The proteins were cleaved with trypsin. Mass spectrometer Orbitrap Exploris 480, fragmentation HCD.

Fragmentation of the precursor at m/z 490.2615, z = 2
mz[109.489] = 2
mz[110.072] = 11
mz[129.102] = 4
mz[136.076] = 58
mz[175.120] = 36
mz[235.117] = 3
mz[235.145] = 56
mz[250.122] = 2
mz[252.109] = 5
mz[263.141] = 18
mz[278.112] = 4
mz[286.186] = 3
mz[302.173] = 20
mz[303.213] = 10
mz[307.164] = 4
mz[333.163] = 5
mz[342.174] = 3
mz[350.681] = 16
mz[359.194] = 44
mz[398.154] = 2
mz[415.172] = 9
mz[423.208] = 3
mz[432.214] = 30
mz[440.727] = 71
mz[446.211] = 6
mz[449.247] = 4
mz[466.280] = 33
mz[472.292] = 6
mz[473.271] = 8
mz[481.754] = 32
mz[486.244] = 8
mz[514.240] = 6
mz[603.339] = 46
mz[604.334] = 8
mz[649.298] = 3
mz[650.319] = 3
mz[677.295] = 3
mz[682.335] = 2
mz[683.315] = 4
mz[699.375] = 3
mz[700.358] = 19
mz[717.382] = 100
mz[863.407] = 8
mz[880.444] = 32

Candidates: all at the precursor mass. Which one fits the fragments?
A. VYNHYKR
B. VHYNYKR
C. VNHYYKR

Chosen: A (VYNHYKR).

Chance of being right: 99%
Assignments: 110.072 Imm-H, 136.076 Imm-Y, 175.120 y1, 235.145 a2, 252.109 int NH, 263.141 b2, 286.186 y2-NH3, 302.173 y4(2+), 303.213 y2, 350.681 y5-NH3(2+), 359.194 y5(2+), 415.172 int YNH, 432.214 y6-NH3(2+), 440.727 y6(2+), 466.280 y3, 514.240 b4, 603.339 y4, 700.358 y5-NH3, 717.382 y5, 880.444 y6